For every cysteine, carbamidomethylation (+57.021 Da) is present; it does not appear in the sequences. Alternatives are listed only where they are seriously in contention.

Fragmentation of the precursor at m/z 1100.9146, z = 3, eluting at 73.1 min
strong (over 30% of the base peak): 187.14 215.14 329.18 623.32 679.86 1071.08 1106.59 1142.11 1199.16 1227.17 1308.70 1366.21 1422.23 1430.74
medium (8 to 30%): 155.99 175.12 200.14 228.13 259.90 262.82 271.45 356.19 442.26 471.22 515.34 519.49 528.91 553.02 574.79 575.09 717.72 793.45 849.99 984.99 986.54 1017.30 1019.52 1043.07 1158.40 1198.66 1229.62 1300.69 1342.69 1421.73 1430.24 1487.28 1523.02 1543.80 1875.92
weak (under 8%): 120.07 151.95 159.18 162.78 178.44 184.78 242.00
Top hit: TLNLQDYGIAAGNSANLIILPAENGFDALRR - 99%
PTMs: none
Theoretical neutral mass: 3299.7262 Da
Mass error: -1.3 ppm
Backbone bonds with an ion: 15 of 30
Assigned peaks: 175.12 -> y1, 187.14 -> a2, 200.14 -> int LN-CO, 215.14 -> b2, 228.13 -> int LN, 329.18 -> b3, 356.19 -> int NLQ, 442.26 -> b4, 471.22 -> int NLQD, 515.34 -> y4, 574.79 -> y10(2+), 623.32 -> y11(2+), 679.86 -> y12(2+), 1071.08 -> y20(2+), 1106.59 -> y21(2+), 1142.11 -> y22(2+), 1198.66 -> y23(2+), 1199.16 -> y23(2+) 13C, 1227.17 -> y24(2+), 1308.70 -> y25(2+), 1366.21 -> y26(2+), 1421.73 -> y27-NH3(2+), 1422.23 -> y27-NH3(2+) 13C, 1430.24 -> y27(2+), 1430.74 -> y27(2+) 13C, 1543.80 -> y29(2+)

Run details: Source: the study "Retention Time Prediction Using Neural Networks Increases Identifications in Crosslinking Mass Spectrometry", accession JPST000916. Organism of origin: Escherichia coli. The study develops a neural network (xiRT) to predict chromatographic retention times of crosslinked peptides and uses them to rescore crosslink identifications. Data come from a DSS-crosslinked E. coli lysate separated by SEC, SCX, hSAX and reversed-phase chromatography, and from a crosslinked Fanconi anaemia monoubiquitin ligase complex separated by SCX and reversed phase. Experimental condition: material: Fanconi anaemia monoubiquitin ligase complex; extract: SCX fractionation; fraction: SCX 25 to 28. Digested with trypsin. Instrument for these spectra: Q Exactive.